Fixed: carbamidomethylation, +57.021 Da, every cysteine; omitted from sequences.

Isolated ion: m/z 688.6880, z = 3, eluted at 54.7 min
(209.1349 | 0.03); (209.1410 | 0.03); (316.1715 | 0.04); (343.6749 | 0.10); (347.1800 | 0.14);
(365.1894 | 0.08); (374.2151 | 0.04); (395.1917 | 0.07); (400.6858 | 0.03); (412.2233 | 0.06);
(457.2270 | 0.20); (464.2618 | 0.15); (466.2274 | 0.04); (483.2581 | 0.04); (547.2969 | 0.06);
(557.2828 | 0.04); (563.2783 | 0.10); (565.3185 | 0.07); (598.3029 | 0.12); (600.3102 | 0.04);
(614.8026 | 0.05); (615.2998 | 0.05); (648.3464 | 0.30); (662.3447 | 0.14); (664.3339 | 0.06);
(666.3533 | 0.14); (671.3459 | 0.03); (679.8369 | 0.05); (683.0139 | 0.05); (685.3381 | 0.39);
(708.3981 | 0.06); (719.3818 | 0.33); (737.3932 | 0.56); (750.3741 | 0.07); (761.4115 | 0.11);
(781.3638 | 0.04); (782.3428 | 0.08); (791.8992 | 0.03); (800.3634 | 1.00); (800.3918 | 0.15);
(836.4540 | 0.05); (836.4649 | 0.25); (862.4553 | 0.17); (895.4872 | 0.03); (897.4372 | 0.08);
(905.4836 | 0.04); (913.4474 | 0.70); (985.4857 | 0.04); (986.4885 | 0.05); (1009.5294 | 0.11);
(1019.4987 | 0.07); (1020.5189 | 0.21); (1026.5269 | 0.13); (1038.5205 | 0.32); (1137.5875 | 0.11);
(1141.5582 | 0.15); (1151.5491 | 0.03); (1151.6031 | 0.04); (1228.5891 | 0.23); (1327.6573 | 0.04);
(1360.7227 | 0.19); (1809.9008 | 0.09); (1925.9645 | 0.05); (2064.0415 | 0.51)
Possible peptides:
  HVQVTTAVSDLLDSSHQAR - secure, 99%
Molecular formula: C86H142N28O31
Error: +1.3 ppm
Matched intensity: 74%
Protein: Complement C3-like (LOC115157304, A0A673WXD8)
Residues: 412-430
Residues the ladder does not order: H1-Q3, S15-H16, Q17-R19
Assignments:
* 209.1410 = a(2)
* 347.1800 = b(3)-18
* 365.1894 = b(3)
* 374.2151 = y(3)
* 400.6858 = y(7)^2+
* 457.2270 = y(8)^2+
* 464.2618 = b(4)
* 547.2969 = b(5)-18
* 598.3029 = y(5)
* 614.8026 = y(11)^2+
* 615.2998 = y(11)^2+ iso1
* 648.3464 = b(6)-18
* 664.3339 = y(12)^2+
* 666.3533 = b(6)
* 683.0139 = p-17^3+
* 685.3381 = y(6)
* 719.3818 = b(7)-18
* 737.3932 = b(7)
* 750.3741 = y(14)^2+
* 791.8992 = y(15)-18^2+
* 800.3634 = y(7)
* 836.4649 = b(8)
* 905.4836 = b(9)-18
* 913.4474 = y(8)
* 1020.5189 = b(10)-18
* 1026.5269 = y(9)
* 1038.5205 = b(10)
* 1141.5582 = y(10)
* 1151.6031 = b(11)
* 1228.5891 = y(11)
* 1327.6573 = y(12)
* 1809.9008 = y(17)-18
* 2064.0415 = p

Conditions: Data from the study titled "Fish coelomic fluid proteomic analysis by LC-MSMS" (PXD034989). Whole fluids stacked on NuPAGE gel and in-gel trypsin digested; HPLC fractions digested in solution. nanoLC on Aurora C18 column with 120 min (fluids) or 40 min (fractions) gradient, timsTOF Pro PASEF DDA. Enzyme: trypsin. Data acquired on timsTOF Pro.